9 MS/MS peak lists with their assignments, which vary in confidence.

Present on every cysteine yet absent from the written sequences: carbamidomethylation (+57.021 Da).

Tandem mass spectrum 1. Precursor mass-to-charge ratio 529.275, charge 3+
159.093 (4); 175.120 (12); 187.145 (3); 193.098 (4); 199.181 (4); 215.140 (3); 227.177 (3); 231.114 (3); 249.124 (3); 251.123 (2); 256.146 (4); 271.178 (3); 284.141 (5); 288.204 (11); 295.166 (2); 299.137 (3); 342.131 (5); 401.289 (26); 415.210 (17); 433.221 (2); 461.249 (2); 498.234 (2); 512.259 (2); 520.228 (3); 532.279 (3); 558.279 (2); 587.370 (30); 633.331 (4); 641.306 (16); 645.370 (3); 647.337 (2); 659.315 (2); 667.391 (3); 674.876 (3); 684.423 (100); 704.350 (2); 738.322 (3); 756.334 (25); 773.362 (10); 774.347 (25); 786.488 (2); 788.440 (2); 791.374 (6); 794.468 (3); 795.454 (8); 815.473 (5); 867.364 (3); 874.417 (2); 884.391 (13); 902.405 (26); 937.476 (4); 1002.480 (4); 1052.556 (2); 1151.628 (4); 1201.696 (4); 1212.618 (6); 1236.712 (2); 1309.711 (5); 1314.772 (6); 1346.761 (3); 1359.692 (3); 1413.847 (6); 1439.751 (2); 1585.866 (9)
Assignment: EFRPEDQPWLLR
ID confidence: firm, 99%
Runners-up: n/a
Modifications: none
Chemical formula: C73H108N20O20
Calculated mass: 1584.8049 Da
Backbone bonds with an ion: 9 of 11
Order not shown by the fragments: E1-F2, P4-E5
Peak assignments:
- y5, 684.42
- y4, 587.37
- b7, 902.41
- y3, 401.29
- b6-H2O, 756.33
- b6, 774.35
- b3-H2O, 415.21
- b5-H2O, 641.31
- b7-H2O, 884.39
- y1, 175.12
- y2, 288.20
- y6-NH3, 795.45
- int PED, 342.13
- y10, 1309.71
- int PW, 284.14
- int LL-CO, 199.18
- int PW-CO, 256.15
- immonium W, 159.09
- a2, 249.12
- int LL, 227.18
- y5-NH3, 667.39
- y2-NH3, 271.18
- b4-H2O, 512.26
- y11-NH3, 1439.75
- b3, 433.22
- b5, 659.32
- int RPED, 498.23

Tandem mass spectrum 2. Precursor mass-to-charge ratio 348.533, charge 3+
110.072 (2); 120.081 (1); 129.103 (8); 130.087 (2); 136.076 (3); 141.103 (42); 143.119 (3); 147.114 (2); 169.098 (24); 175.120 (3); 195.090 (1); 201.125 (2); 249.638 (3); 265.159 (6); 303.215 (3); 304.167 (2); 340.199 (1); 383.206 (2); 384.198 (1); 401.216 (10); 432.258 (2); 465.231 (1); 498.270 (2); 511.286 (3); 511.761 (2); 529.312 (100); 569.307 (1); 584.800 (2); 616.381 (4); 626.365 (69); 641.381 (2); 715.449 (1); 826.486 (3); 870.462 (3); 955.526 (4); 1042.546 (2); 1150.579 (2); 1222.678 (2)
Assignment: AQEVAELKR
ID confidence: good, 90%
Runners-up: n/a
Modifications: none
Chemical formula: C44H78N14O15
Calculated mass: 1042.5771 Da
Backbone bonds with an ion: 4 of 8
Order not shown by the fragments: A1-E3, A5-L7
Peak assignments:
- y5, 616.38
- y8-NH3, 955.53
- y7-H2O, 826.49
- y2, 303.22
- y1, 175.12
- y6, 715.45

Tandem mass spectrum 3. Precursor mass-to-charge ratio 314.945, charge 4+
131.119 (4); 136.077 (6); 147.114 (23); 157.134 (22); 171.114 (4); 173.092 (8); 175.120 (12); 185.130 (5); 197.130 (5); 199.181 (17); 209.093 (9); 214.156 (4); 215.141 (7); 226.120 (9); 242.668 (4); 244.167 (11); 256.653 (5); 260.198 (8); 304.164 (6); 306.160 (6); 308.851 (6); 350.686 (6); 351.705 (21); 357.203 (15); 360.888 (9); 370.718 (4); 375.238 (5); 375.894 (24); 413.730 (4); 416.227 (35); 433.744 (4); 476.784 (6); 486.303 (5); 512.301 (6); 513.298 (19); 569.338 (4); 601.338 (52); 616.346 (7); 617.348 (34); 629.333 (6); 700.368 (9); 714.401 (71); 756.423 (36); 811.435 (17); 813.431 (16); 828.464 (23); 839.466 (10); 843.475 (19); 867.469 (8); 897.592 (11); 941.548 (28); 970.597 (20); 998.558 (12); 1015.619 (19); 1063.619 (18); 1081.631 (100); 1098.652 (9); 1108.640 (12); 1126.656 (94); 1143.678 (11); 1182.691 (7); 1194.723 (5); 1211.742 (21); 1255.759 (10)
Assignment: LTKQDNLALIK
ID confidence: firm, 99%
Runners-up: n/a
Modifications: none
Chemical formula: C56H101N15O17
Calculated mass: 1255.7500 Da
Backbone bonds with an ion: 5 of 10
Order not shown by the fragments: K3-N6, L7-L9
Peak assignments:
- y10-NH3, 1126.66
- y1, 147.11
- y10, 1143.68
- b6, 700.37
- y2, 260.20
- b8-NH3, 867.47
- b2, 215.14
- b6++, 350.69
- b2-H2O, 197.13
- b8-H2O++, 433.74

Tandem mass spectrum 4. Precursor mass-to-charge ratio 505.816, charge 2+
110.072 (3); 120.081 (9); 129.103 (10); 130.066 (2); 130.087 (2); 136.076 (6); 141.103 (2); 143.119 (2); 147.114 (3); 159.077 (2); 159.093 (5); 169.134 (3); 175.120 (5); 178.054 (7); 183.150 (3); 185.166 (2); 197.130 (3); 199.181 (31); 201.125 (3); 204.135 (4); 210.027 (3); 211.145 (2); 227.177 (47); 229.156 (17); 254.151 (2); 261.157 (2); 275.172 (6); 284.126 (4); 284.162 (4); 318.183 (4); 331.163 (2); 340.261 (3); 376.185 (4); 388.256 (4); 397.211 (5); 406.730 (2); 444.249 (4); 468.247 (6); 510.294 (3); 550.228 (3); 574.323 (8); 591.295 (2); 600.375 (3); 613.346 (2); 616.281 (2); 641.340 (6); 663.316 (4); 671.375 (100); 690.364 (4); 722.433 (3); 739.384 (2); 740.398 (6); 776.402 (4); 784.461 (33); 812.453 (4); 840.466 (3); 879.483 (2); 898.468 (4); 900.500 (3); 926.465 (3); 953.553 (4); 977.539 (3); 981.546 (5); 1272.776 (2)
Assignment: KDSLPLLPK
ID confidence: tentative, 50%
Runners-up: n/a
Peak assignments:
- y1-H2O, 129.10
- b4, 444.25
- y1, 147.11
- b3, 331.16
- y1-NH3, 130.09

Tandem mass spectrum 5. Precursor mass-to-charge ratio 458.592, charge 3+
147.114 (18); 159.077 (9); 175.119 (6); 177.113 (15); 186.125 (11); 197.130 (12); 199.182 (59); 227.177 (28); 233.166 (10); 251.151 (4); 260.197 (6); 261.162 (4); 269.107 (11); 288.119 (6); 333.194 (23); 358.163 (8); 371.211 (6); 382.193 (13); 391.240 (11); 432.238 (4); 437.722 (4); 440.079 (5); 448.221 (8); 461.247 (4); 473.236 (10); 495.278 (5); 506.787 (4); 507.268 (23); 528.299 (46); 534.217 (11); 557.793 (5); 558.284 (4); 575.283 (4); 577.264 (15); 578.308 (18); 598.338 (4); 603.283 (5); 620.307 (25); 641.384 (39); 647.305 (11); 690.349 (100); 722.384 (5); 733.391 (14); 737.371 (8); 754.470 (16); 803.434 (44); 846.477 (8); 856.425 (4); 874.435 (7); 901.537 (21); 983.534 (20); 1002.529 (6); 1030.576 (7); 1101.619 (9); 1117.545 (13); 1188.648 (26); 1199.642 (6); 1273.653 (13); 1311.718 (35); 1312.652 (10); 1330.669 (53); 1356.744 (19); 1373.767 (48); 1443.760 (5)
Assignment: (-17.03)-QLFRIIQM(+15.99)PTK
ID confidence: good, 90%
Runners-up: n/a
Modifications: cyclisation to pyroglutamate on the N-terminus and oxidation on M8
Chemical formula: C63H104N16O16S
Calculated mass: 1372.7537 Da
Backbone bonds with an ion: 4 of 10
Order not shown by the fragments: Q1-R4, Q7-T10
Peak assignments:
- precursor, 1373.77
- b4, 528.30
- b5, 641.38
- y5, 620.31
- y1, 147.11
- b6, 754.47
- y6, 733.39
- a2, 197.13
- y7, 846.48
- y5-NH3, 603.28

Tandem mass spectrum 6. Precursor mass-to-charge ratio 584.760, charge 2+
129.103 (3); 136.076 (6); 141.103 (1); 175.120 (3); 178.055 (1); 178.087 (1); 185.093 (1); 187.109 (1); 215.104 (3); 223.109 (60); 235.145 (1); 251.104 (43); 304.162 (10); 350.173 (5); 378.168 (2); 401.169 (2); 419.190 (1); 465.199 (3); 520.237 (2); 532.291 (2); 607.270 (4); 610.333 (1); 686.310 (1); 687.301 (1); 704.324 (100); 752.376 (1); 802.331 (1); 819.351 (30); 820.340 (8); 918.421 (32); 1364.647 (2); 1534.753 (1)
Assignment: SYVDPSTDER
ID confidence: firm, 99%
Runners-up: n/a
Modifications: none
Chemical formula: C48H73N13O21
Calculated mass: 1167.5044 Da
Backbone bonds with an ion: 8 of 9
Order not shown by the fragments: S1-Y2
Peak assignments:
- y6, 704.32
- a2, 223.11
- b2, 251.10
- y8, 918.42
- y7, 819.35
- y2, 304.16
- immonium Y, 136.08
- b3, 350.17
- y5, 607.27
- b4, 465.20
- y1, 175.12
- int VD, 215.10
- int YVD, 378.17
- int DPST, 401.17
- y4, 520.24
- y6-H2O, 686.31
- y7-NH3, 802.33
- y6-NH3, 687.30
- int VD-CO, 187.11
- y3, 419.19
- int PS, 185.09

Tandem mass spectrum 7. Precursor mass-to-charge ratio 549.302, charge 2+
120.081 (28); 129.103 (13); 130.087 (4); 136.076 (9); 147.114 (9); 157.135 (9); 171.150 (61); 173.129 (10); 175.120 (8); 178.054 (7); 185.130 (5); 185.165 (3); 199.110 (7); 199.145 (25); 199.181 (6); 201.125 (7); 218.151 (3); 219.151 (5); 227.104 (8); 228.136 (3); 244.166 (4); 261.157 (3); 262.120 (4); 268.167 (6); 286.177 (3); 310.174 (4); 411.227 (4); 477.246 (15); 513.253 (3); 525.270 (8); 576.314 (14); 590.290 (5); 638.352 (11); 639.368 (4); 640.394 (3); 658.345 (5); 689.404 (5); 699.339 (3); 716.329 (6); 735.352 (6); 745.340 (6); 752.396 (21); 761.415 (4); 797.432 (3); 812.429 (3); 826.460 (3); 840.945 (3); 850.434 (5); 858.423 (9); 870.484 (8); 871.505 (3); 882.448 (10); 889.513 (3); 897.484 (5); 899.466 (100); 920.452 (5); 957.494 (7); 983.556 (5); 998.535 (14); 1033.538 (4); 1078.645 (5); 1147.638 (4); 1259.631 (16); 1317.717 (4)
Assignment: VVFNLNTYK
ID confidence: firm, 99%
Runners-up: n/a
Modifications: none
Chemical formula: C52H80N12O14
Calculated mass: 1096.5917 Da
Backbone bonds with an ion: 8 of 8
Order not shown by the fragments: none
Peak assignments:
- y7, 899.47
- a2, 171.15
- immonium F, 120.08
- b2, 199.15
- y6, 752.40
- y8, 998.54
- y1-H2O, 129.10
- y5, 638.35
- y7-NH3, 882.45
- y1, 147.11
- immonium Y, 136.08
- y4, 525.27
- y2, 310.17
- int FN, 262.12
- y3, 411.23
- y1-NH3, 130.09
- int NL, 228.14

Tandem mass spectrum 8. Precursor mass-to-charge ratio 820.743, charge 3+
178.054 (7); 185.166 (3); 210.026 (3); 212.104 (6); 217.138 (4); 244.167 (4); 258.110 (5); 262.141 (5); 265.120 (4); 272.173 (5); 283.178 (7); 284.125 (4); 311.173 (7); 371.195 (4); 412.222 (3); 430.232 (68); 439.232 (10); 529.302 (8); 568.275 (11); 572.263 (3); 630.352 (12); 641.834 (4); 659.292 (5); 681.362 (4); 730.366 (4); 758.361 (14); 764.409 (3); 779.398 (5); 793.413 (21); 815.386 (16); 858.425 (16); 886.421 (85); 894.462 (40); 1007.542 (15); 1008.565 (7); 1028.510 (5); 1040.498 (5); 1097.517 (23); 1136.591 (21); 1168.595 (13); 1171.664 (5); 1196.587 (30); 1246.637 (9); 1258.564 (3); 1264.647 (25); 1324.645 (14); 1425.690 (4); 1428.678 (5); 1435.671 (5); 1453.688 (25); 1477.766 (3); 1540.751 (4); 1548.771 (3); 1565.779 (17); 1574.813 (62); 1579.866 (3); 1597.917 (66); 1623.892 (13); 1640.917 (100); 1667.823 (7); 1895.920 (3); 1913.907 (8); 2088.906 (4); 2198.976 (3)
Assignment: GRGDWSVGAPGGVQEITYTVPADK
ID confidence: firm, 99%
Runners-up: n/a
Modifications: none
Chemical formula: C108H166N30O36
Calculated mass: 2459.2081 Da
Backbone bonds with an ion: 17 of 23
Order not shown by the fragments: G1-W5, P21-A22, D23-K24
Peak assignments:
- b9, 886.42
- y4, 430.23
- y15, 1574.81
- y8, 894.46
- b13, 1196.59
- y11, 1264.65
- b15, 1453.69
- b12, 1097.52
- y10, 1136.59
- y7, 793.41
- b8, 815.39
- a9, 858.43
- y9, 1007.54
- b7, 758.36
- b14, 1324.65
- a13, 1168.60
- y6, 630.35
- int PGGVQE, 568.28
- int PGGVQ, 439.23
- y11-H2O, 1246.64
- y5, 529.30
- b19-H2O, 1913.91
- int PGGV, 311.17
- b17, 1667.82
- int PGG, 212.10
- int QE, 258.11
- y2, 262.14
- b15-H2O, 1435.67
- b6, 659.29
- b11, 1040.50
- y15-NH3++, 779.40
- a7, 730.37
- int TY, 265.12
- int PAD, 284.13
- a15, 1425.69
- int QEI, 371.20
- b16-H2O, 1548.77
- b5, 572.26
- y14, 1477.77
- y4-H2O, 412.22

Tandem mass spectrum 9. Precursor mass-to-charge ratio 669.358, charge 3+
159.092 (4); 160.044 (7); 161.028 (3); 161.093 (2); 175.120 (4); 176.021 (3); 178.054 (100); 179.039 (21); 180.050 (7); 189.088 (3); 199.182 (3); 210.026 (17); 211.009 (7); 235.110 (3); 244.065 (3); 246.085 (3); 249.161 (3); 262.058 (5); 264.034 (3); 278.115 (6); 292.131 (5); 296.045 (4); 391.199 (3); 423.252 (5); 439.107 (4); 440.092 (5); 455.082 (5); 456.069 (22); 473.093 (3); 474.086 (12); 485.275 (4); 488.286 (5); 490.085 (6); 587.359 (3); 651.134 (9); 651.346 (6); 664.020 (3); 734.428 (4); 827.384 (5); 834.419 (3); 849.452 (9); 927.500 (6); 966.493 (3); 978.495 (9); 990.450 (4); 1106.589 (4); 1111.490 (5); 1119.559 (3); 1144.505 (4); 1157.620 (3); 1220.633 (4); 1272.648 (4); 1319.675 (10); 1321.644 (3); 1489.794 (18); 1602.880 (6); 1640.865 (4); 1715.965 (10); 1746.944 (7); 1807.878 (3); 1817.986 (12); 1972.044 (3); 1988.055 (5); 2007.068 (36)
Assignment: TSAGKEVINKEDFVALER
ID confidence: good, 90%
Runners-up: n/a
Modifications: none
Chemical formula: C87H144N24O30
Calculated mass: 2005.0480 Da
Backbone bonds with an ion: 10 of 17
Order not shown by the fragments: T1-S2, G4-I8, A15-E17
Peak assignments:
- y16, 1817.99
- y8, 978.50
- y7, 849.45
- y15, 1746.94
- y4, 488.29
- y6, 734.43
- y1, 175.12
- y9, 1106.59
- y10, 1220.63
- b12, 1272.65
- y5, 587.36
- b2, 189.09
- b11, 1157.62
- a2, 161.09

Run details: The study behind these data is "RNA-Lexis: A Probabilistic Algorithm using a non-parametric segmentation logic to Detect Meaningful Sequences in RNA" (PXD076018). The specimen is from Homo sapiens. Proteins were cut into peptides with trypsin. For these measurements the instrument was Orbitrap Exploris 480. The software merged each recognised isotope cluster into one peak at charge 1.